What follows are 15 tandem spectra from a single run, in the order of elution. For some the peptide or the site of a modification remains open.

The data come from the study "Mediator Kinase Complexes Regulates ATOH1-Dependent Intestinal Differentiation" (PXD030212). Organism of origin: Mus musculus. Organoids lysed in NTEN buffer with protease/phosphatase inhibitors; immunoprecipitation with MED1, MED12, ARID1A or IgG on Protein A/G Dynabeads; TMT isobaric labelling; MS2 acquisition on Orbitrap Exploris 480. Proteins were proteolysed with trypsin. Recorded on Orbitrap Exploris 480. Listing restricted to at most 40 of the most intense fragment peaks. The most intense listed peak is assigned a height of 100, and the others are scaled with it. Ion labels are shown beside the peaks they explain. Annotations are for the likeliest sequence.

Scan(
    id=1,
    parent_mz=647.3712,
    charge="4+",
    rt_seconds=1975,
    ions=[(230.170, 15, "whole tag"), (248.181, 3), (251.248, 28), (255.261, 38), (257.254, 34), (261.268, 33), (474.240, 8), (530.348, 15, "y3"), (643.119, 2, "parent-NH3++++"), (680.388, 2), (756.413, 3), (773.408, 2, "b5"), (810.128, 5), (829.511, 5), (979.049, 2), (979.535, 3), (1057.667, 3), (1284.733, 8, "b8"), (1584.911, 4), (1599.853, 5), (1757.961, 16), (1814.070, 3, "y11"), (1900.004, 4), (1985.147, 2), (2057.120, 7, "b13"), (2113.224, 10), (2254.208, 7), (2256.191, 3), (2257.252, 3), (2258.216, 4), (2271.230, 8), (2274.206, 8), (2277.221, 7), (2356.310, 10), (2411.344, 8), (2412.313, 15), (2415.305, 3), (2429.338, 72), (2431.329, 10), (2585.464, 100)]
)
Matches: {"EDGNK[+229.1629]PGK[+229.1629]EDGNK[+229.1629]PGK[+229.1629]": "possible"}

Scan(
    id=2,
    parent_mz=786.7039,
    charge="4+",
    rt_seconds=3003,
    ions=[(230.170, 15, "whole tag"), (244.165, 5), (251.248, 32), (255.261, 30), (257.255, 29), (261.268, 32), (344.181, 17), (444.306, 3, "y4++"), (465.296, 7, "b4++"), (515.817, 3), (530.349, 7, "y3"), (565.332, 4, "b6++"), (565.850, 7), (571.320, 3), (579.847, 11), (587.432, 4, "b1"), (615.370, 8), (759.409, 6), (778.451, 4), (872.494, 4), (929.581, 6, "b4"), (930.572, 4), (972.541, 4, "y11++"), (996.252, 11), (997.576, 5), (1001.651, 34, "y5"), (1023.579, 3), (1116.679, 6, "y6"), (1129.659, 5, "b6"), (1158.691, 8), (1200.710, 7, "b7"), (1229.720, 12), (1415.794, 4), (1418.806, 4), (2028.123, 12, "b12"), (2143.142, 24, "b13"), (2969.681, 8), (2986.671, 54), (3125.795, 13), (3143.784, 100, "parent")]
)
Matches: {"[+229.1629]-K[+229.1629]LNDAQ[+0.9840]APK[+229.1629]EEDN[+0.9840]NK[+229.1629]PGK[+229.1629]": "probable"}
Precursor error: +0.5 ppm | Backbone bonds with an ion: 8 of 17

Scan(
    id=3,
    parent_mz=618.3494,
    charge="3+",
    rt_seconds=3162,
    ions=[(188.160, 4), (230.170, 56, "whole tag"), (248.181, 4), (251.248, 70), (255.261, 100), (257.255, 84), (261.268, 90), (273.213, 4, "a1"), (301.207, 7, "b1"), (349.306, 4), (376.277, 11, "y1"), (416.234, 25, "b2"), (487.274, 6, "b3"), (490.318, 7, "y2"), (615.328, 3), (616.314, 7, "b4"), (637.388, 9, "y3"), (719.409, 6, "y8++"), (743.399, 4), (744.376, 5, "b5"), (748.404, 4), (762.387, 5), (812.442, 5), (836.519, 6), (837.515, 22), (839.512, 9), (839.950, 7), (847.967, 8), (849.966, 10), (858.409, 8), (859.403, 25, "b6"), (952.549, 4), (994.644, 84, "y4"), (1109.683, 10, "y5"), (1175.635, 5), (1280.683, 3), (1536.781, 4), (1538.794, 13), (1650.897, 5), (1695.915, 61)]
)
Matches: {"[+229.1629]-ADAQ[+0.9840]QN[+0.9840]K[+229.1629]FNK[+229.1629]": "possible", "[+229.1629]-ADAQQ[+0.9840]N[+0.9840]K[+229.1629]FNK[+229.1629]": "unlikely"}
The doubt is over which residue is modified.

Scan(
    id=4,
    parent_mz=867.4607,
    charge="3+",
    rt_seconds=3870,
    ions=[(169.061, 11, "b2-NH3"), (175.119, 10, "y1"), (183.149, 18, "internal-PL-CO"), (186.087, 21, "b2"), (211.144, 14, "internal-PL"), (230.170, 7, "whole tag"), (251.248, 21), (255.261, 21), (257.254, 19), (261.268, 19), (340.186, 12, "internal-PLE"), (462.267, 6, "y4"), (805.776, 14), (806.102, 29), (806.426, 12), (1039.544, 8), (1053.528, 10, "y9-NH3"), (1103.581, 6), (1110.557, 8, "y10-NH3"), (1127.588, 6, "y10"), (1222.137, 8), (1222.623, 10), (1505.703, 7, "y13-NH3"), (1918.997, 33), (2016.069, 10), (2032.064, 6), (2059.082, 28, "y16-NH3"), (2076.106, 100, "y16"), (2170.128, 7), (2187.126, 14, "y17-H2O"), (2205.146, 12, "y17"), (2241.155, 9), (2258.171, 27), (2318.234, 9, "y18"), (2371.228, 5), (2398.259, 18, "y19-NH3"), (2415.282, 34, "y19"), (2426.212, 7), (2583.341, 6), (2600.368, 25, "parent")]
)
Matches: {"GQPLEPK[+229.1629]VYTMGPPREELSSR": "probable"}
Precursor error: -1.1 ppm | Backbone bonds with an ion: 7 of 20

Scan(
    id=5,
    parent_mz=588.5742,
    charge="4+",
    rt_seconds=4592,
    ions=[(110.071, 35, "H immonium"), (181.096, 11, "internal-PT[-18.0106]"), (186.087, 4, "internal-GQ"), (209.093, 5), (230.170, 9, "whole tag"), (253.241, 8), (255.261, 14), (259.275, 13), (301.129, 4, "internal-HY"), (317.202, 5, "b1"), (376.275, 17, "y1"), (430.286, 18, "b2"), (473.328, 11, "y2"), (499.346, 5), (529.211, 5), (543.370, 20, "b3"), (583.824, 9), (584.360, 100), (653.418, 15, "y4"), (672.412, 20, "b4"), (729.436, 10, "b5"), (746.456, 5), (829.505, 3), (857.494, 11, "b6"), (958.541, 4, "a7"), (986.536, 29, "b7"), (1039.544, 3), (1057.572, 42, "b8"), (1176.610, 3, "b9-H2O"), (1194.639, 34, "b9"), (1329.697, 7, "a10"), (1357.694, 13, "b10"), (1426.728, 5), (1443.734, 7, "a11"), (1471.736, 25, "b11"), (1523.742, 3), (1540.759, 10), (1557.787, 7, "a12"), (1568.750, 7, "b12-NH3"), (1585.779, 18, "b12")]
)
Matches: {"[+229.1629]-SLLEGQEAHYNNLPT[-18.0106]PK[+229.1629]": "probable"}
Precursor error: -0.4 ppm | Backbone bonds with an ion: 15 of 16

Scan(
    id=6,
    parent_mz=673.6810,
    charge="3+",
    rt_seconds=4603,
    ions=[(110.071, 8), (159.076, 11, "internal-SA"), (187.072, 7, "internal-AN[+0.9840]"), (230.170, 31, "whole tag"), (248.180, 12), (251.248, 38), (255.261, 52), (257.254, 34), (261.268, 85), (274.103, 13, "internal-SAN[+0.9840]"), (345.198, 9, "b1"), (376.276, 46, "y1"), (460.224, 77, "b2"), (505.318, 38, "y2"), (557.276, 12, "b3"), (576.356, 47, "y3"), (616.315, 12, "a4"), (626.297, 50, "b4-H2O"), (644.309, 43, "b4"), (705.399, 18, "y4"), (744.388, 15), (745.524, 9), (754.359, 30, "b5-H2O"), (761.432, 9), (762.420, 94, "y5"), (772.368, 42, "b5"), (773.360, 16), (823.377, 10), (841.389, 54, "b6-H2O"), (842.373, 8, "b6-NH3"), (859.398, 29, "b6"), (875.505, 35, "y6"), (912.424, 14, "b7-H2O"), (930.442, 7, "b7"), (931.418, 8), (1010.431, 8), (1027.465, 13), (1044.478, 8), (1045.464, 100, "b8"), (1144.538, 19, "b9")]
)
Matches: {"[+229.1629]-DDPSQSAN[+0.9840]VLGEAQ[+0.9840]K[+229.1629]": "confident"}
Precursor error: +0.1 ppm | Backbone bonds with an ion: 14 of 14

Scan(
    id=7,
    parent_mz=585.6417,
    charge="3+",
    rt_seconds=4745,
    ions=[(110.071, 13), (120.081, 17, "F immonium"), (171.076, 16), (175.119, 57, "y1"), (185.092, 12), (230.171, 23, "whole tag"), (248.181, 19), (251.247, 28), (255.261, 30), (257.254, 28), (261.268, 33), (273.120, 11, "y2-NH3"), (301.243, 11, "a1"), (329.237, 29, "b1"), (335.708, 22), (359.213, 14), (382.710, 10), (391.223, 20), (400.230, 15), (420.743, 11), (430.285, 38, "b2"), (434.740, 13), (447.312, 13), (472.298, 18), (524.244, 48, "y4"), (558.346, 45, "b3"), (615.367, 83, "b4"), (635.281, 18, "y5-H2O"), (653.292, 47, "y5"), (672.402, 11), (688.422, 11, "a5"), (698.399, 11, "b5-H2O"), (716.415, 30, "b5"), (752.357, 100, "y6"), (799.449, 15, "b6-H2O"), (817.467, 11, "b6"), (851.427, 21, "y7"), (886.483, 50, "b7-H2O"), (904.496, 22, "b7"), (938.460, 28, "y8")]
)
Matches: {"[+229.1629]-VTQGTTSVVQ[+0.9840]SFN[+0.9840]R": "confident"}
Precursor error: -0.9 ppm | Backbone bonds with an ion: 11 of 13

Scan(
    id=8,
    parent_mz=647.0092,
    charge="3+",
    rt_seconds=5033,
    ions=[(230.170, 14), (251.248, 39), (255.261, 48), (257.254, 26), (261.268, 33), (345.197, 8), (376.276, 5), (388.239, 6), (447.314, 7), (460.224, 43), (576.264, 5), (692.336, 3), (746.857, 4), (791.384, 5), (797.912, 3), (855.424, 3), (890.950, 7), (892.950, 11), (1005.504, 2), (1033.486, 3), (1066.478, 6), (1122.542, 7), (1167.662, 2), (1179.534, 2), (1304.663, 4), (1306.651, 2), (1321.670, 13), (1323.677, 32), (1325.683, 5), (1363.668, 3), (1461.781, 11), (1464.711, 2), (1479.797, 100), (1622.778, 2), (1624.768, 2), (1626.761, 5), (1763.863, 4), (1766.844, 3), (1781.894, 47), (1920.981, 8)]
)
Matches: unassigned

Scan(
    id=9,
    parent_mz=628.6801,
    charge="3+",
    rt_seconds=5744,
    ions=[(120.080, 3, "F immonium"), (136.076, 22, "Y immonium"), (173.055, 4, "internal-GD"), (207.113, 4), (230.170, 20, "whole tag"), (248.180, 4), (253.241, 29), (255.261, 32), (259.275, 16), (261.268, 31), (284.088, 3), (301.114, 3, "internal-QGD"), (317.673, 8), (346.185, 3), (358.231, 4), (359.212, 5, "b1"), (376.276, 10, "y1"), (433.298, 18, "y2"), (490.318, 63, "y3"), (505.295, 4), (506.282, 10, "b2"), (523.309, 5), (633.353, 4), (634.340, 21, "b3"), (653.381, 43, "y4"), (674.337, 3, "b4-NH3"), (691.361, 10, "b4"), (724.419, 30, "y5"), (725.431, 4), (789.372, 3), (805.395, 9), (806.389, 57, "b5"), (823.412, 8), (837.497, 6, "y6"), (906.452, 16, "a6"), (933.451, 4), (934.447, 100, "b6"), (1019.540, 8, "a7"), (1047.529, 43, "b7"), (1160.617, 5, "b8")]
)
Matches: {"[+229.1629]-Q[+0.9840]FQGDQLLAYGGK[+229.1629]": "probable", "[+229.1629]-QFQ[+0.9840]GDQLLAYGGK[+229.1629]": "unlikely"}
The doubt is over which residue is modified.
Precursor error: -0.5 ppm | Backbone bonds with an ion: 12 of 12

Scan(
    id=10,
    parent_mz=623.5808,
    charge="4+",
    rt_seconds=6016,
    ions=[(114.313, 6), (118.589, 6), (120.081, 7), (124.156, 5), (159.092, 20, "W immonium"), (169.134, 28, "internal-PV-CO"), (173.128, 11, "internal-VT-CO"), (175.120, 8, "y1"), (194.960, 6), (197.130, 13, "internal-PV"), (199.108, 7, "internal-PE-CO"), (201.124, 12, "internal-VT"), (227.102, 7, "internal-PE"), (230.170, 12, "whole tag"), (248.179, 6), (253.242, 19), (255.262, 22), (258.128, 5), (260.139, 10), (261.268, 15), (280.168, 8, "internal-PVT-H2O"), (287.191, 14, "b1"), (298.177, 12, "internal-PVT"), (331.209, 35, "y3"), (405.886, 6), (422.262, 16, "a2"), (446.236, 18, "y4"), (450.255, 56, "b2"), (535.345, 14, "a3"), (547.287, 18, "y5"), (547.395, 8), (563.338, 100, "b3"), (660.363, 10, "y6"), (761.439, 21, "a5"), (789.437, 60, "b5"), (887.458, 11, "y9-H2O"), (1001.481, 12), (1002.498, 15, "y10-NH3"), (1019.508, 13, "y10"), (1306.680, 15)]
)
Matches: {"[+229.1629]-GYLPEPVTVTWNSGTLTN[+0.9840]GVR": "confident"}
Precursor error: -0.7 ppm | Backbone bonds with an ion: 10 of 20

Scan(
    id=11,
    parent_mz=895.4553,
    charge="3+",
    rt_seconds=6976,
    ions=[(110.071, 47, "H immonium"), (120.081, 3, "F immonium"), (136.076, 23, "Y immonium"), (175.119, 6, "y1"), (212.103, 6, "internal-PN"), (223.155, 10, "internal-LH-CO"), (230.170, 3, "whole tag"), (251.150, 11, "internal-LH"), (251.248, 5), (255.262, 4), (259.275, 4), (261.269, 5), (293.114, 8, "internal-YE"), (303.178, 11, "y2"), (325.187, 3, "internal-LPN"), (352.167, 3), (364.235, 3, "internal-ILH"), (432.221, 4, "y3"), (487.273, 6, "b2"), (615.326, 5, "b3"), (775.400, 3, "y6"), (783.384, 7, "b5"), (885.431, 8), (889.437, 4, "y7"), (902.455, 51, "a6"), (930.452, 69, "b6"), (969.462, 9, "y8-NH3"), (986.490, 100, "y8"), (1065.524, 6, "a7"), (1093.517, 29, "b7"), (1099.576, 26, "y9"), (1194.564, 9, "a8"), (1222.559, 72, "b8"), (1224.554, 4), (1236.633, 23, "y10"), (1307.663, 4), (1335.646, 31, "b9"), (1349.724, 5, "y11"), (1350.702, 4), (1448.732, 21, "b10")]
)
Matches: {"[+229.1629]-EQQN[-17.0265]AFYEILHLPNLTEEQR": "likely"}

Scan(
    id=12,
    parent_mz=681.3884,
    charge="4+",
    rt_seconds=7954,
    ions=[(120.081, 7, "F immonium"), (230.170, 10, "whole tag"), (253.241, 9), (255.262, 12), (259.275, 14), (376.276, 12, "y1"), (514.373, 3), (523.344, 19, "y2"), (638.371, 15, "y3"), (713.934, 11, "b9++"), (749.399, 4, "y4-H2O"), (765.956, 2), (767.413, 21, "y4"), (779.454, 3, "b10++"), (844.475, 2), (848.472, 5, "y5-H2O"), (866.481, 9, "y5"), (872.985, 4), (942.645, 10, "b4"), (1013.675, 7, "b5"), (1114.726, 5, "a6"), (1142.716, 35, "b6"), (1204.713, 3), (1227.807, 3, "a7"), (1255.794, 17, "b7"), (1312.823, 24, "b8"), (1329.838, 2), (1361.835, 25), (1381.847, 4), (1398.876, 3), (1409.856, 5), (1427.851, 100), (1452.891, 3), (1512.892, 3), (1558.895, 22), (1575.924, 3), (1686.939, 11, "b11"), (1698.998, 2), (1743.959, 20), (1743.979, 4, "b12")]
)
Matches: {"[+229.1629]-LK[+229.1629]LEAELGNMQ[+0.9840]GLVEDFK[+229.1629]": "probable", "[+229.1629]-LK[+229.1629]LEAELGN[+0.9840]MQGLVEDFK[+229.1629]": "unlikely"}
The doubt is over which residue is modified.
Precursor error: +0.5 ppm | Backbone bonds with an ion: 14 of 17

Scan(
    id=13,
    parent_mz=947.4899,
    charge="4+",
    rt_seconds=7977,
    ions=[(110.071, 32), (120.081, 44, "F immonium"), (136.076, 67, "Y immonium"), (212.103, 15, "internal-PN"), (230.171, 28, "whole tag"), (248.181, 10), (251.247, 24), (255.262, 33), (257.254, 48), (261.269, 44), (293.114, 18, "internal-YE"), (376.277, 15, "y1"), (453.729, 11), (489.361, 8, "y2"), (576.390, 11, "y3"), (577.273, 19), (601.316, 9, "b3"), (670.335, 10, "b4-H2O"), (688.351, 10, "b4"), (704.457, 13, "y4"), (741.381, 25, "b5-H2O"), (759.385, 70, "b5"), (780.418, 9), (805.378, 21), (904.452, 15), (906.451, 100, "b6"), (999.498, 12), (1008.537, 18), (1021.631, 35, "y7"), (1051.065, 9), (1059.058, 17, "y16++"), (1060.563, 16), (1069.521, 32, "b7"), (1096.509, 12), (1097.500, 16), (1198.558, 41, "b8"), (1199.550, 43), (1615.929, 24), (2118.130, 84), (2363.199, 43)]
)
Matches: {"[+229.1629]-DQQSAFYEILNMPNLNEEQRN[+0.9840]GFIQSLK[+229.1629] as its M+1 isotope": "likely", "[+229.1629]-DQQSAFYEILNMPNLNEEQRNGFIQSLK[+229.1629] as its M+2 isotope": "unlikely"}
A deamidated peptide is hard to tell from a heavier isotope of the unmodified one.

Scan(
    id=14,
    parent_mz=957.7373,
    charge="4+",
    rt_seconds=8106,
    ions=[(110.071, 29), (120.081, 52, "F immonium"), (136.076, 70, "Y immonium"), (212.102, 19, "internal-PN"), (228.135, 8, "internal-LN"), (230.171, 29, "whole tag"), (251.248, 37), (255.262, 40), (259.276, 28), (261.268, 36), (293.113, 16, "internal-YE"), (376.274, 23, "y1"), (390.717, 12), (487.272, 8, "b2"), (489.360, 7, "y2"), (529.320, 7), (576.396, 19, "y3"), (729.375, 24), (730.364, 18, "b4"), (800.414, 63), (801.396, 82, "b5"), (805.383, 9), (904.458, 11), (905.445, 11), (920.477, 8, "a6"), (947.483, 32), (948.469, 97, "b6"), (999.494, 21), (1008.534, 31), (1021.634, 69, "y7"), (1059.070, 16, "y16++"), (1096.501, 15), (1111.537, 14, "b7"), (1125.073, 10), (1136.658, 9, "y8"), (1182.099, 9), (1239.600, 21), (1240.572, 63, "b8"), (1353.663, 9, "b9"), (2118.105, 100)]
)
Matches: {"[+229.1629]-EQQN[+0.9840]AFYEILNMPNLNEEQRN[+0.9840]GFIQSLK[+229.1629]": "possible", "[+229.1629]-EQQ[+0.9840]NAFYEILNMPNLNEEQRN[+0.9840]GFIQSLK[+229.1629]": "unlikely"}
The doubt is over which residue is modified.

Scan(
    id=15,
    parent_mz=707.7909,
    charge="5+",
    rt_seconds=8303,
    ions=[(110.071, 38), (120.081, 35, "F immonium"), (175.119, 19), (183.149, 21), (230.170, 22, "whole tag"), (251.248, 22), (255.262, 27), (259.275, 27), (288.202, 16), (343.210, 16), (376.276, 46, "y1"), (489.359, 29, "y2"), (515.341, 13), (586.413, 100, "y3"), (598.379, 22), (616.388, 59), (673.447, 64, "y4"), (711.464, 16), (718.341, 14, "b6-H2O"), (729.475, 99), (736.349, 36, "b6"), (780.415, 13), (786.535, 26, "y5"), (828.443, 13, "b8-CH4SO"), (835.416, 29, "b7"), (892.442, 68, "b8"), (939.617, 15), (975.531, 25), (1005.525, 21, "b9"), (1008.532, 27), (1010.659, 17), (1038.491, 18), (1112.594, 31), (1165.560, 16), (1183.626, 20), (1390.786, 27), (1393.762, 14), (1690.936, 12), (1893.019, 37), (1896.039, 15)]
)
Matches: {"[+229.1629]-GSM[+15.9949]GTGVGLGGFGGAGVGGITAVTVN[+0.9840]QSLLSPLK[+229.1629]": "likely", "[+229.1629]-GSM[+15.9949]GTGVGLGGFGGAGVGGITAVTVNQ[+0.9840]SLLSPLK[+229.1629]": "unlikely", "[+229.1629]-GSM[+15.9949]GTGVGLGGFGGAGVGGITAVTVNQSLLSPLK[+229.1629] as its M+1 isotope": "unlikely"}
A deamidated peptide is hard to tell from a heavier isotope of the unmodified one.